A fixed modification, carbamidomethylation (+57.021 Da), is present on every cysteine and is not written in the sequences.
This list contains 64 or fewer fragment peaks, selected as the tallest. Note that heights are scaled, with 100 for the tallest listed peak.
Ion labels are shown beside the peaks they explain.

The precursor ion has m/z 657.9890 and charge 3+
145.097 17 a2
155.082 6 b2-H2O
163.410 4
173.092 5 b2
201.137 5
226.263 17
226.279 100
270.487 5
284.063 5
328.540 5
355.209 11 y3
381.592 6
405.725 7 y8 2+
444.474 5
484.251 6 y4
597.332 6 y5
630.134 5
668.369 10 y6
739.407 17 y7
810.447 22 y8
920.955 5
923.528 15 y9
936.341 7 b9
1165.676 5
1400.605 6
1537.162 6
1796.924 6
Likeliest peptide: ATDSDTTDEILAAAIEHAK
Estimated confidence: 99%
PTMs: none
Molecular formula: C82H134N22O34
Precursor error: +1.0 ppm
Backbone bonds with an ion: 9 of 18
Protein match: Pyruvate kinase (CHLRE_12g533550v5, A8IVR6)
Protein positions: 461-479
Taxon: Chlamydomonas reinhardtii
Order not fixed by the main ion series: A1-T2, D3-E9, H17-K19

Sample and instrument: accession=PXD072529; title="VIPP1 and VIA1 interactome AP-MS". The study's record names Synechocystis sp. PCC 6803 and Chlamydomonas reinhardtii. Digitonin lysis, anti-VIPP1 (Protein A Dynabeads) or anti-FLAG M2 immunoprecipitation, SDS-PAGE, in-gel reduction, alkylation and trypsin digestion; nano-LC C18 with Orbitrap Exploris 480 FAIMS DDA or Orbitrap Astral DIA. Recorded for this sample: extract: co-immunoprecipitation eluate, in-gel trypsin digest. Enzymatic digestion was performed using trypsin. MS2 fragmentation method: HCD.